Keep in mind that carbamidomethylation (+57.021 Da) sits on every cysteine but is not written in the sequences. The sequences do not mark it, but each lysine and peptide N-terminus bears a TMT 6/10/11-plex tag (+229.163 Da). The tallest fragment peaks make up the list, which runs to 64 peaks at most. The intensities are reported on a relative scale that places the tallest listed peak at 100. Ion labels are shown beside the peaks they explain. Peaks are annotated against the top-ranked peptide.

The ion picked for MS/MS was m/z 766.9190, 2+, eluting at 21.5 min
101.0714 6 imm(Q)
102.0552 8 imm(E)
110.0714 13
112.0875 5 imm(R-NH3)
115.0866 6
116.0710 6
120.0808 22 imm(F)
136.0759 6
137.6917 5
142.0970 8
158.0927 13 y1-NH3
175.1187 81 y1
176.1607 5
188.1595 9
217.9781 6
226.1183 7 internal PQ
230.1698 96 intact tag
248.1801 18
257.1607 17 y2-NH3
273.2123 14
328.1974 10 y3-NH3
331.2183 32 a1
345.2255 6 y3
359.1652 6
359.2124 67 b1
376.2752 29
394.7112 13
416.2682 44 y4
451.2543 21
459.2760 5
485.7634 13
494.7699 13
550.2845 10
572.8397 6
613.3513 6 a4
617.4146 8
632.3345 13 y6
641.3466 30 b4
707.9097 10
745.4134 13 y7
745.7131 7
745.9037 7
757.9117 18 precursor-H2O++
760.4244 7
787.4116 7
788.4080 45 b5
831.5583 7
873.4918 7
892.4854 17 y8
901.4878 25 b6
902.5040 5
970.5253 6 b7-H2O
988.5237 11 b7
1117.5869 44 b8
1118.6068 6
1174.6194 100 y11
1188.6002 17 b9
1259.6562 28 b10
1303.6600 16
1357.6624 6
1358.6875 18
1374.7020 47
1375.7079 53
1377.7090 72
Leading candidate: EGPQFISEAAVR
Posterior probability: 99%
Not ruled out: none found
PTMs: only the fixed ones
Precursor error: +2.4 ppm
Matched intensity: 61%
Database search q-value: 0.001
Taxon: Gallus gallus
Measured neutral mass: 1531.823 Da

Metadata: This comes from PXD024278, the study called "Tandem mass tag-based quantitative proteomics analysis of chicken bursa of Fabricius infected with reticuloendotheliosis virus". The analysed material came from Gallus gallus. Cleavage enzyme: trypsin. Acquisition: HCD on Q Exactive Plus.